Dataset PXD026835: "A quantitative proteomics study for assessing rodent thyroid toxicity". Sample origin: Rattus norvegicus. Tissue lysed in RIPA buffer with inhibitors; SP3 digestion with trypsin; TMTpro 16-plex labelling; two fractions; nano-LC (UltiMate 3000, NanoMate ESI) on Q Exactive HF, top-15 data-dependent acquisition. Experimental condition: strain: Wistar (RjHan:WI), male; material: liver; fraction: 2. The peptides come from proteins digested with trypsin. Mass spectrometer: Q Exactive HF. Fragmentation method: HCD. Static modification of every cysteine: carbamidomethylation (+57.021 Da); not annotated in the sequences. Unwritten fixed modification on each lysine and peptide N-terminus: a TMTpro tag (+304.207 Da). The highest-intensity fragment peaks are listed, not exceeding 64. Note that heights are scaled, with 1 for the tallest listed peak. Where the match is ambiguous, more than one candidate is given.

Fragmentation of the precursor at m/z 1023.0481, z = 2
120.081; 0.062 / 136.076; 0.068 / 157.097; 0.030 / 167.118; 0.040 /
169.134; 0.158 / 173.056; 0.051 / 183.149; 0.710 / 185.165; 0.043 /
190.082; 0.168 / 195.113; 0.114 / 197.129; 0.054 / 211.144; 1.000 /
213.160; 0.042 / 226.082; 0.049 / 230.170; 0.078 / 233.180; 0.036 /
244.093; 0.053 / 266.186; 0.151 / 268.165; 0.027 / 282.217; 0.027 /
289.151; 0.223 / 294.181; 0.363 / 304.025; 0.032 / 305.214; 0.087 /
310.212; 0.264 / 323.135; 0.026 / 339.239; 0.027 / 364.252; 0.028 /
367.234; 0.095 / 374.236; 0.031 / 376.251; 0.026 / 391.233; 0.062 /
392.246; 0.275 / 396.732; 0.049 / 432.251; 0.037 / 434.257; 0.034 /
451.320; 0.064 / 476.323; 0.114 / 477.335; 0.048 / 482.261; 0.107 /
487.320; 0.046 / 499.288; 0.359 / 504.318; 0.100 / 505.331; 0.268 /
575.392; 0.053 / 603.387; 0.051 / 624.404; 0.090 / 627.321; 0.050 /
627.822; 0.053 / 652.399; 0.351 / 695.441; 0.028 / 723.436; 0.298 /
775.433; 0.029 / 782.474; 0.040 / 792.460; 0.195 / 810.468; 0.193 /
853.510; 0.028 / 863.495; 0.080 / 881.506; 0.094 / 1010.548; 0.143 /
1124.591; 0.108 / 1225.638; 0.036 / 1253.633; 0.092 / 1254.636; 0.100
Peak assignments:
190.082 y2
289.151 y3
499.288 y5
792.460 y8
392.246 b1
505.331 b2
652.399 b3
723.436 b4
810.468 b5
881.506 b6
1010.548 b7
1124.591 b8
1253.633 b9
173.056 y2-NH3
482.261 y5-NH3
775.433 y8-NH3
487.320 b2-H2O
863.495 b6-H2O
364.252 a1
477.335 a2
624.404 a3
695.441 a4
782.474 a5
853.510 a6
1225.638 a9
157.097 int. VG
167.118 int. PP-CO
169.134 int. PV-CO
183.149 int. PL-CO
185.165 int. LV-CO
195.113 int. PP
197.129 int. PV
211.144 int. PL
213.160 int. LV
226.082 int. EN-H2O
244.093 int. EN
294.181 int. PPV
310.212 int. VPL
367.234 int. PLVG
391.233 int. PPVP
504.318 int. PPVPL
603.387 int. PPVPLV
120.081 immonium F
305.214 intact tag
1254.636 b9 M+1
Candidate peptides:
1. SLFASAENEPPVPLVGN (almost certain)
Calculated mass: 2044.0802 Da
Error: +0.7 ppm
Explained intensity: 87%
Cleavages seen: 12 of 16
From protein: Carbonic anhydrase 3 (Ca3, P14141)
Protein positions: 227-243
Organism: Rattus norvegicus
Observed mass: 2044.082 Da
Specificity: one end was not made by the enzyme
Order taken from the database: P10-V12, P13-L14, G16-N17